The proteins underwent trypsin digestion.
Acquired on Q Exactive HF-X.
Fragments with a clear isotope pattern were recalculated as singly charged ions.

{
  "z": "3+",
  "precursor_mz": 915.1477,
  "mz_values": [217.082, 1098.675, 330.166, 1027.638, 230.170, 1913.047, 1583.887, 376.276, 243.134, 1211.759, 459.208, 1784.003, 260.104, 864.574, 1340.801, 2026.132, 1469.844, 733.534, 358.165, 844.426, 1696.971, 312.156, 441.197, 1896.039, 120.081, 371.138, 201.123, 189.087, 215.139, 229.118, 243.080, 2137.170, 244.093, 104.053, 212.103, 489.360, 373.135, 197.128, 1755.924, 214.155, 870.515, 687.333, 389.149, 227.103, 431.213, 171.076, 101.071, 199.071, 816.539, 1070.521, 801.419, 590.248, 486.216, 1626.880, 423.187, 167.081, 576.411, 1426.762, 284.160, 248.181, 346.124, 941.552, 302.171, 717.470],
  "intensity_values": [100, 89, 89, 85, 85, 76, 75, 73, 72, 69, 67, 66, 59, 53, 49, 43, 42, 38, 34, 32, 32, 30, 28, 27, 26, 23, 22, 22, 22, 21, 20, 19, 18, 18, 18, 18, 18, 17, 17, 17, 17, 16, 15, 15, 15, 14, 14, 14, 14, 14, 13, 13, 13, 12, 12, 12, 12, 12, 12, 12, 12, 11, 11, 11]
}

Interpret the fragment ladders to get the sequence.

The precursor has m/z 915.1477 and charge 3+, which gives a neutral mass of 2742.421 Da.

y ladder, read from the C-terminal end, beginning with water plus a proton (19.018):
y1 376.276: +357.258 = K(+229.16)
y2 733.534: +357.258 = K(+229.16)
y3 864.574: +131.040 = M
y4 1027.638: +163.064 = Y
y5 1098.675: +71.037 = A
y6 1211.759: +113.084 = L/I
y7 1340.801: +129.042 = E
y8 1469.844: +129.043 = E
y9 1583.887: +114.043 = N
y10 1696.971: +113.084 = L/I
y11 1784.003: +87.032 = S
y12 1913.047: +129.044 = E
y13 2026.132: +113.085 = L/I
The last y ion falls 717.30 short of MH+, which corresponds to a stretch that the mass alone does not identify

b-ion series, N-terminus onward, starting at 1.007 (a proton):
b2 217.082: +216.075 = a gap, perhaps D + T, or E + S
b3 330.166: +113.084 = L/I
b4 459.208: +129.042 = E
b5 590.248: +131.040 = M

From b 590.248, y 2026.132 and the neutral mass: 128.06 = Q

What the steps support is [216.075 Da]LEMQLESLNEELAYMK(tmt)K(tmt); they leave the rest open. Leu and Ile weigh the same, so both are written L.

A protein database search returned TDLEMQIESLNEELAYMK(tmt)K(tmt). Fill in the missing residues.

The gap of 216.075 is TD, calculated 216.075.
Calculated mass 2742.423 Da; observed 2742.421 Da.

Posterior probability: 99%
Fragment assignments: immonium Q (101.07), immonium M (104.05), a2 (189.09), b2-H2O (199.07), int SL (201.12), int LE-CO (215.14), b2 (217.08), int DL (229.12), whole tag (230.17), int LE (243.13), int NE (244.09), int MQ (260.10), a3 (302.17), b3-H2O (312.16), b3 (330.17), int EMQ-H2O (371.14), int NEE (373.14), y1 (376.28), int EMQ (389.15), a4 (431.21), b4-H2O (441.20), b4 (459.21), int LNEE (486.22), b5 (590.25), y2 (733.53), y3 (864.57), y4 (1027.64), y5 (1098.68), y6 (1211.76), y7 (1340.80), y8 (1469.84), y9 (1583.89), y10 (1696.97), y11 (1784.00), y12 (1913.05), y13 (2026.13), y14-NH3 (2137.17)